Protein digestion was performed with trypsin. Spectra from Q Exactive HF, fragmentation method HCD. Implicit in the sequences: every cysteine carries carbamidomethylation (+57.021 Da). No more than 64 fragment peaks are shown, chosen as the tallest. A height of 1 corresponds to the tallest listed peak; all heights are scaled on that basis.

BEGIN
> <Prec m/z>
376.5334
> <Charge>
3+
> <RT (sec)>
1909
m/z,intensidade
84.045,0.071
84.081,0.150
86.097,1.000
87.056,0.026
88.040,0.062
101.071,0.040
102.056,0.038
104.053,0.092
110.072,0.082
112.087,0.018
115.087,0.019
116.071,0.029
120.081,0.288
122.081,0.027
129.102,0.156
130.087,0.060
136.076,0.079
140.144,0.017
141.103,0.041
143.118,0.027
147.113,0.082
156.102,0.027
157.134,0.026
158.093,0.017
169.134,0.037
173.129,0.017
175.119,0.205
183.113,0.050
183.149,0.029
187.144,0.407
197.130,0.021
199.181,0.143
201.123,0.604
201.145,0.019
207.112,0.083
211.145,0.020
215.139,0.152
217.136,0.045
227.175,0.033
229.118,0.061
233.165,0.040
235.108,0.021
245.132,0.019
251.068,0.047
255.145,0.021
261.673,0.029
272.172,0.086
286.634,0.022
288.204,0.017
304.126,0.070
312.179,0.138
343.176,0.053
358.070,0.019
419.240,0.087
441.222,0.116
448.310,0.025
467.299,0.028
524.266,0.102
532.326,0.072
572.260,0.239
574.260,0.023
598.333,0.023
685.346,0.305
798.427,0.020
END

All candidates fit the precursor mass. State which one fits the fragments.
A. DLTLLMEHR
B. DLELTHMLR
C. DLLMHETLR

A fits best. Matched b and y ions stand at 9 for A, 4 for B and 3 for C.

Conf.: very strong, 99%
Ions assigned: [(86.097, "imm. L/I"), (201.123, "a2"), (187.144, "internal LT-CO"), (685.346, "y5"), (572.260, "y4"), (175.119, "y1"), (215.139, "internal LT"), (199.181, "internal LL-CO"), (312.179, "y2"), (441.222, "y3"), (104.053, "imm. M"), (110.072, "imm. H"), (84.045, "imm. E-H2O"), (88.040, "a1"), (229.118, "b2"), (343.176, "y5²⁺"), (217.136, "internal LM-CO"), (102.056, "imm. E"), (227.175, "internal LL"), (286.634, "y4²⁺"), (197.130, "internal LT-H2O"), (798.427, "y6"), (245.132, "internal LM"), (112.087, "imm. R-NH3"), (158.093, "y1-NH3")]